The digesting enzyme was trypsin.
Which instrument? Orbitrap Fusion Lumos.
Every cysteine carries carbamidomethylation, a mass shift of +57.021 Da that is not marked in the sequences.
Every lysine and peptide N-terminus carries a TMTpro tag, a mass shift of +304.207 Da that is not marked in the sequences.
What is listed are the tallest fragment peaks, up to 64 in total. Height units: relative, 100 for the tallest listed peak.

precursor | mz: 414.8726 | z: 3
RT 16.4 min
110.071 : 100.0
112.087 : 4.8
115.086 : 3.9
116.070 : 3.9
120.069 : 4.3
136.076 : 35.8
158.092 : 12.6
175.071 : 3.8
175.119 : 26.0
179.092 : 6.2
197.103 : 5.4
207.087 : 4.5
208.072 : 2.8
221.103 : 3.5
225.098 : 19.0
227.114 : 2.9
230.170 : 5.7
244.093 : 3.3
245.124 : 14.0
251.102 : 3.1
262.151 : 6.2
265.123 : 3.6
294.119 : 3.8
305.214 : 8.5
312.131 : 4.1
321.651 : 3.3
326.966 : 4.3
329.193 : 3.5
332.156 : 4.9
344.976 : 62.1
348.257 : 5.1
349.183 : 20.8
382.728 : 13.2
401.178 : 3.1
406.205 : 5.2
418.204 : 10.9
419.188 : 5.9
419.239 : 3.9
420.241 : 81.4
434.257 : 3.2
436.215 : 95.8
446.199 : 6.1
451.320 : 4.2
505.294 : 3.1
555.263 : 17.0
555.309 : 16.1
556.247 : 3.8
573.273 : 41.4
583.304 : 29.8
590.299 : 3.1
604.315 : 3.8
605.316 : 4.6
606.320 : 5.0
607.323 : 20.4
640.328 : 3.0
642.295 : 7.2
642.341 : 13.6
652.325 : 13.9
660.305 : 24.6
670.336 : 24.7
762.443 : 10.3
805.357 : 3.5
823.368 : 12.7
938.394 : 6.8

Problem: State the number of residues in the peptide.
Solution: A total of 8 residues.

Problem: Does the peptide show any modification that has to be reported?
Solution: No, none to report.

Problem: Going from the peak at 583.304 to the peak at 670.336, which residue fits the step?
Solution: The match is serine (S): gap 87.032, residue mass 87.032.

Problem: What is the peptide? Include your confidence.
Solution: DYSHSSSR 0.99

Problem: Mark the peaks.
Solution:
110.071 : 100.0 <imm H>
112.087 : 4.8 <imm R-NH3>
115.086 : 3.9 <?>
116.070 : 3.9 <?>
120.069 : 4.3 <?>
136.076 : 35.8 <imm Y>
158.092 : 12.6 <y1-NH3>
175.071 : 3.8 <internal SS>
175.119 : 26.0 <y1>
179.092 : 6.2 <?>
197.103 : 5.4 <internal SH-CO>
207.087 : 4.5 <internal SH-H2O>
208.072 : 2.8 <?>
221.103 : 3.5 <?>
225.098 : 19.0 <internal SH>
227.114 : 2.9 <?>
230.170 : 5.7 <?>
244.093 : 3.3 <?>
245.124 : 14.0 <y2-NH3>
251.102 : 3.1 <internal YS>
262.151 : 6.2 <y2>
265.123 : 3.6 <?>
294.119 : 3.8 <internal SHS-H2O>
305.214 : 8.5 <intact tag>
312.131 : 4.1 <internal SHS>
321.651 : 3.3 <y6-H2O²⁺>
326.966 : 4.3 <?>
329.193 : 3.5 <?>
332.156 : 4.9 <y3-NH3>
344.976 : 62.1 <?>
348.257 : 5.1 <?>
349.183 : 20.8 <y3>
382.728 : 13.2 <?>
401.178 : 3.1 <?>
406.205 : 5.2 <?>
418.204 : 10.9 <y4-H2O>
419.188 : 5.9 <y4-NH3>
419.239 : 3.9 <?>
420.241 : 81.4 <b1>
434.257 : 3.2 <?>
436.215 : 95.8 <y4>
446.199 : 6.1 <?>
451.320 : 4.2 <?>
505.294 : 3.1 <?>
555.263 : 17.0 <y5-H2O>
555.309 : 16.1 <a2>
556.247 : 3.8 <y5-NH3>
573.273 : 41.4 <y5>
583.304 : 29.8 <b2>
590.299 : 3.1 <?>
604.315 : 3.8 <?>
605.316 : 4.6 <?>
606.320 : 5.0 <?>
607.323 : 20.4 <?>
640.328 : 3.0 <?>
642.295 : 7.2 <y6-H2O>
642.341 : 13.6 <a3>
652.325 : 13.9 <b3-H2O>
660.305 : 24.6 <y6>
670.336 : 24.7 <b3>
762.443 : 10.3 <?>
805.357 : 3.5 <y7-H2O>
823.368 : 12.7 <y7>
938.394 : 6.8 <?>

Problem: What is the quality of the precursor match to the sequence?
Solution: The calculated m/z is 414.8726, so the error is -0.1 ppm.

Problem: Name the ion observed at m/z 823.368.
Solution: m/z 823.368 represents y7, namely the last 7 residues (YSHSSSR), charge 1+.